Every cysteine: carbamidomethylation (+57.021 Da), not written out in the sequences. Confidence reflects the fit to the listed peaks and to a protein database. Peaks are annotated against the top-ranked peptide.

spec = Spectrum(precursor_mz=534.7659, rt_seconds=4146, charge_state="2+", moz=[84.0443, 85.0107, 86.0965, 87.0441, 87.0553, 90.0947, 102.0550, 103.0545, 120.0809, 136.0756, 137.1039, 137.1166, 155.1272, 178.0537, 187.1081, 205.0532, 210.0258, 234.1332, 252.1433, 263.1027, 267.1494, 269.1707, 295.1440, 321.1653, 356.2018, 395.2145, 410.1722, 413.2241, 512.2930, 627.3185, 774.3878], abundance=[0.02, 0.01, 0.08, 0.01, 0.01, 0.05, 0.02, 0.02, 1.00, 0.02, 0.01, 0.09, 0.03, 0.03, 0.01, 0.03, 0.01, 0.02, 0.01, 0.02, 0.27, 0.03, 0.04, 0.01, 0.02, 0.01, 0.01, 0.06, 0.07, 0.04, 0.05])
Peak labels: y(1) (155.13), y(2) (269.17), y(3) (356.20), y(4) (413.22), y(5) (512.29), y(6) (627.32), y(7) (774.39), b(2) (295.14), y(1)-H2O (137.12), y(2)-NH3 (252.14), y(4)-H2O (395.21), a(2) (267.15), internal-FD (263.10), internal-FFD (410.17), Imm-N (87.06), Imm-F (120.08)
Sequence: FFFDVGSNK[Label:13C(6)15N(2)] (firm)
Mods: a heavy SILAC label on K9
Chemical formula: C45[13C]6H69N9[15N]2O14
Monoisotopic mass: 1067.5167 Da
Explained intensity: 83%
Protein's organism: Homo sapiens
Neutral mass: 1067.517 Da
Order taken from the database: none

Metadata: This one is from Homo sapiens. Experimental condition: strain: HEK293; material: cells; extract: streptavidin pulldown; silac mix: light naive cells vs heavy SBP-tagged eIF4A1-expressing cells. Enzymatic digestion was performed using trypsin. The spectra were recorded on Q Exactive.